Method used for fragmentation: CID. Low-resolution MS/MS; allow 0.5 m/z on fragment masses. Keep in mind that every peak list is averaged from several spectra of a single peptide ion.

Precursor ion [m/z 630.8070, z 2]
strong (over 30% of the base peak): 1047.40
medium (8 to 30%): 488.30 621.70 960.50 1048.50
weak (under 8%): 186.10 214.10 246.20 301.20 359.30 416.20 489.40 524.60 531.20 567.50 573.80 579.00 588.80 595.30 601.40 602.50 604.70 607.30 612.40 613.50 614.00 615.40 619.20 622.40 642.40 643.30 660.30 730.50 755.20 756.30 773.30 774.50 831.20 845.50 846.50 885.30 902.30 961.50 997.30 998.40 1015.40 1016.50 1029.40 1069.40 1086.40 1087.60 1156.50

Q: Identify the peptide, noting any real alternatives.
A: NVSDDELEIAR
Assignment confidence: almost certain, 99%

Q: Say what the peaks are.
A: 186.10 a2+ | 214.10 b2+ | 246.20 y2+ | 359.30 y3+ | 488.30 y4+ | 489.40 y4+ M+1 | 531.20 b5+ | 573.80 y10++ | 601.40 y5+ | 602.50 y5+ M+1 | 621.70 parent-H2O++ | 660.30 b6+ | 730.50 y6+ | 756.30 b7-NH3+ | 773.30 b7+ | 845.50 y7+ | 846.50 y7+ M+1 | 885.30 b8-NH3+ | 902.30 b8+ | 960.50 y8+ | 961.50 y8+ M+1 | 998.40 b9-NH3+ | 1015.40 b9+ | 1016.50 b9+ M+1 | 1029.40 y9-H2O+ | 1047.40 y9+ | 1048.50 y9+ M+1 | 1086.40 b10+ | 1087.60 b10+ M+1

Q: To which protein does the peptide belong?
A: P25 protein (obr1, P30821), residues 179 to 189.

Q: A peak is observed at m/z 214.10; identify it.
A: The identity of the m/z 214.10 peak is b2+: the first 2 residues (NV), charge 1+.

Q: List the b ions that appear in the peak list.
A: b2, b5, b6, b7, b8, b9 and b10.

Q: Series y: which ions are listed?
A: y2, y3, y4, y5, y6, y7, y8, y9 and y10.